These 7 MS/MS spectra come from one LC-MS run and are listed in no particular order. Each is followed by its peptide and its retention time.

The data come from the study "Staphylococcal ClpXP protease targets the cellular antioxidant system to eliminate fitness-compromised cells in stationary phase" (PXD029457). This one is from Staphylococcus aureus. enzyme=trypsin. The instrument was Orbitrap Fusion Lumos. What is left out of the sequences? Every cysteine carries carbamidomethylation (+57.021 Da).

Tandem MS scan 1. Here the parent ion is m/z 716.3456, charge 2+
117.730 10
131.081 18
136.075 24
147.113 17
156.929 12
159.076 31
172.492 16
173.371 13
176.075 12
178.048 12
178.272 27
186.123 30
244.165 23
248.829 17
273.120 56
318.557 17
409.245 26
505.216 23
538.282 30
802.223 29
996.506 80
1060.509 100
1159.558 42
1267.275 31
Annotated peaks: 131.081 a2 | 136.075 imm. Y | 147.113 y1 | 159.076 b2 | 273.120 b3 | 409.245 y3 | 538.282 y4 | 996.506 y8-CH4SO | 1060.509 y8 | 1159.558 y9
ID: SANVEM[+15.9949]FVEYVK, very strong, 99%
RT (min): 74.4

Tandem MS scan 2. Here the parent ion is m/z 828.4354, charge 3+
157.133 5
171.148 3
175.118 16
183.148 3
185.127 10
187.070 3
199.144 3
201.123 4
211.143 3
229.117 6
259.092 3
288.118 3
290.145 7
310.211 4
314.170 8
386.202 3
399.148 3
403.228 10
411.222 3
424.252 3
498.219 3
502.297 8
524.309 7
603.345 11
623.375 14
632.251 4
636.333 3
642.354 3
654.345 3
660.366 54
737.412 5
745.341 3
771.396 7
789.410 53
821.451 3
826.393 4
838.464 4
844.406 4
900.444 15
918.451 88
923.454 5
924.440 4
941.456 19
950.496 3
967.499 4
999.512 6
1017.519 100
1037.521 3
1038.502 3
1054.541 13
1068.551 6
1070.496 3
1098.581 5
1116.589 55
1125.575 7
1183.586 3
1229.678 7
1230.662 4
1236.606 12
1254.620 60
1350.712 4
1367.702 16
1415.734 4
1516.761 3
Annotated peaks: 157.133 a2 | 171.148 internal VV-CO | 175.118 y1 | 183.148 internal PI-CO | 185.127 b2 | 187.070 internal GE | 199.144 internal VV | 201.123 internal TV | 211.143 internal PI | 229.117 internal VE | 259.092 internal EE | 288.118 internal ETG | 290.145 y2 | 310.211 internal PIV | 314.170 b3 | 386.202 y3-NH3 | 403.228 y3 | 411.222 b4 | 424.252 internal PIVN | 502.297 y4 | 524.309 b5 | 603.345 y5 | 623.375 b6 | 642.354 y6-H2O | 654.345 internal PIVNTE | 660.366 y6 | 737.412 b7 | 771.396 y7-H2O | 789.410 y7 | 838.464 b8 | 900.444 y8-H2O | 918.451 y8 | 967.499 b9 | 999.512 y9-H2O | 1017.519 y9 | 1068.551 b10 | 1098.581 y10-H2O | 1116.589 y10 | 1125.575 b11 | 1229.678 y11 | 1236.606 b12-H2O | 1254.620 b12 | 1367.702 b13 | 1415.734 y13
ID: LAEPIVNTETGEIVVEEGTVLDR, very strong, 99%
RT (min): 113.2

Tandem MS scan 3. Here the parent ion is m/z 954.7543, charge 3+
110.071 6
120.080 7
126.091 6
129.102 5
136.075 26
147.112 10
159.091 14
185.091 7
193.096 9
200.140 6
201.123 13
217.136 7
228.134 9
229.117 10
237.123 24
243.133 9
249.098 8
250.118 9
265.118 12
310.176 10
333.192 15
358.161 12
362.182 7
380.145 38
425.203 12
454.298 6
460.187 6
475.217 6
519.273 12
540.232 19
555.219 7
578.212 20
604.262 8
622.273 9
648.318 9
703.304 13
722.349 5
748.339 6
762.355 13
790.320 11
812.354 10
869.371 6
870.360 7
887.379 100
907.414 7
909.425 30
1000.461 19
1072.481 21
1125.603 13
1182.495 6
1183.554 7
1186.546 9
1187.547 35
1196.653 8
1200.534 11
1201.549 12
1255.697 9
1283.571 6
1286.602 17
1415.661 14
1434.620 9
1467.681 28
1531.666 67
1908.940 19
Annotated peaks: 120.080 imm. F | 129.102 y1-H2O | 136.075 imm. Y | 147.112 y1 | 159.091 imm. W | 193.096 a2 | 333.192 y2 | 460.187 internal PSM[+15.9949]Q | 519.273 y3 | 648.318 y4 | 762.355 y5 | 812.354 b7 | 907.414 b8-H2O | 909.425 y6 | 1072.481 y7 | 1200.534 y8 | 1434.620 y10 | 1531.666 y11
ID: GYTTEM[+15.9949]LINYEPSM[+15.9949]QYFNEWWK, very strong, 99%
RT (min): 120.2

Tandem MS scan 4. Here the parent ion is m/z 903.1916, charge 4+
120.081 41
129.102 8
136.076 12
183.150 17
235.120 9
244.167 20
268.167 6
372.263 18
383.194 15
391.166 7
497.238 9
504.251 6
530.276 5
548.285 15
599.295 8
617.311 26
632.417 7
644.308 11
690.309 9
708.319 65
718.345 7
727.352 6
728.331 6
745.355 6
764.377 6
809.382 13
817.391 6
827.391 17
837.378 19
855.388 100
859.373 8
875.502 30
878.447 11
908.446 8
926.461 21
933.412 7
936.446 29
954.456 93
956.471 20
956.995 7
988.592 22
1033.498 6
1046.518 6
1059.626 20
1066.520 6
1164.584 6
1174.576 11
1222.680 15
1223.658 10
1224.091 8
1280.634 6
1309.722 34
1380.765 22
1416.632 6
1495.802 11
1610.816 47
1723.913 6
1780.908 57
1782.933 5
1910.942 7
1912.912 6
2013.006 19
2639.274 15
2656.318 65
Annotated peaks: 120.081 imm. F | 129.102 y1-H2O | 136.076 imm. Y | 235.120 b2 | 244.167 y2 | 268.167 internal PIG | 372.263 y3 | 383.194 internal PIGD | 391.166 internal NEF | 497.238 internal PIGDN | 504.251 internal INEF | 530.276 b5-H2O | 548.285 b5 | 632.417 y5 | 644.308 internal PIGDNF | 690.309 b6-H2O | 708.319 b6 | 827.391 a7 | 837.378 b7-H2O | 855.388 b7 | 875.502 y7 | 926.461 a8 | 936.446 b8-H2O | 954.456 b8 | 988.592 y8 | 1033.498 b9-H2O | 1059.626 y9 | 1164.584 b10 | 1222.680 y10 | 1309.722 y11 | 1380.765 y12 | 1416.632 b26-NH3²⁺ | 1495.802 y13 | 1610.816 y14 | 1723.913 y15 | 1780.908 y16 | 2013.006 y18 | 2639.274 y24-NH3 | 2656.318 y24
ID: HPVDVCFVPIGDNFTMGIDDASYAINEFIKPK, very strong, 99%
RT (min): 125.3

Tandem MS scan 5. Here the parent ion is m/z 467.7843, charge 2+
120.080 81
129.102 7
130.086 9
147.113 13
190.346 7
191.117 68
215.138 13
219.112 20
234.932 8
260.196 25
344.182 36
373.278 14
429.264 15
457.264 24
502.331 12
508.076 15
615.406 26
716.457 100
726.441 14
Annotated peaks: 120.080 imm. F | 129.102 y1-H2O | 130.086 y1-NH3 | 147.113 y1 | 191.117 a2 | 215.138 internal TL | 219.112 b2 | 260.196 y2 | 344.182 internal TLE | 373.278 y3 | 457.264 internal TLEI | 615.406 y5 | 716.457 y6
ID: AFTLEILK, very strong, 99%
RT (min): 77.4

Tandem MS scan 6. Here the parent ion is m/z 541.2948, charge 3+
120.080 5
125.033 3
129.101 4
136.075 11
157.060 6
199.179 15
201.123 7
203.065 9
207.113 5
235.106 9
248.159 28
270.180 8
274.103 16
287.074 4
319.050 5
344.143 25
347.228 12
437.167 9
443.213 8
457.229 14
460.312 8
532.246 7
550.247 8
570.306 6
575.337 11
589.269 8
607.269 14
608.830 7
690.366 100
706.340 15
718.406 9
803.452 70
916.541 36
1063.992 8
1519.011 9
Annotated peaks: 129.101 y1-H2O | 136.075 imm. Y | 201.123 internal VT | 203.065 b2 | 207.113 internal AY-CO | 235.106 internal AY | 248.159 y2 | 270.180 internal IGV | 274.103 b3 | 344.143 internal IDD | 347.228 y3 | 437.167 b4 | 443.213 internal DDLV | 457.229 internal LIDD | 460.312 y4 | 532.246 b5-H2O | 550.247 b5 | 575.337 y5 | 589.269 b6-H2O | 607.269 b6 | 690.366 y6 | 706.340 b7 | 803.452 y7 | 916.541 y8
ID: SDAYIGVLIDDLVTK, very strong, 99%
RT (min): 127.4

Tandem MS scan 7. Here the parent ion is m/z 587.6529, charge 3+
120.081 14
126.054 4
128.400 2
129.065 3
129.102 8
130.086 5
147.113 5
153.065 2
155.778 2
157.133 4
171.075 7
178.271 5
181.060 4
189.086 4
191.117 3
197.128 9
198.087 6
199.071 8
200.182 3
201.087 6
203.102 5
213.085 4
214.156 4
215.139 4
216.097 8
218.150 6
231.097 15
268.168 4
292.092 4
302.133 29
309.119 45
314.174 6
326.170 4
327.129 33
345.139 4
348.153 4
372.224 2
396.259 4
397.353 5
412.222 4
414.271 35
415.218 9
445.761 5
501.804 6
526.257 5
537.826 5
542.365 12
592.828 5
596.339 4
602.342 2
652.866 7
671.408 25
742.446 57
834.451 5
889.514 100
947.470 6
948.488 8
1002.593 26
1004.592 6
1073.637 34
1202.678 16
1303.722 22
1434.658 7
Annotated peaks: 120.081 imm. F | 129.102 y1-H2O | 130.086 y1-NH3 | 147.113 y1 | 189.086 a2 | 197.128 internal PV | 198.087 internal SQ-H2O | 199.071 b2-H2O | 201.087 internal EA | 203.102 internal TE-CO | 213.085 internal TE-H2O | 215.139 internal LT | 216.097 internal SQ | 218.150 y2 | 231.097 internal TE | 268.168 internal PVA | 302.133 internal TEA | 314.174 internal EAL | 327.129 b3-H2O | 345.139 b3 | 348.153 internal FAE | 396.259 y4-H2O | 414.271 y4 | 415.218 internal LTEA | 501.804 y9²⁺ | 542.365 y5 | 671.408 y6 | 742.446 y7 | 889.514 y8 | 1002.593 y9 | 1073.637 y10 | 1202.678 y11 | 1303.722 y12
ID: ESQLTEALFAEKPVAK, very strong, 99%
RT (min): 53.2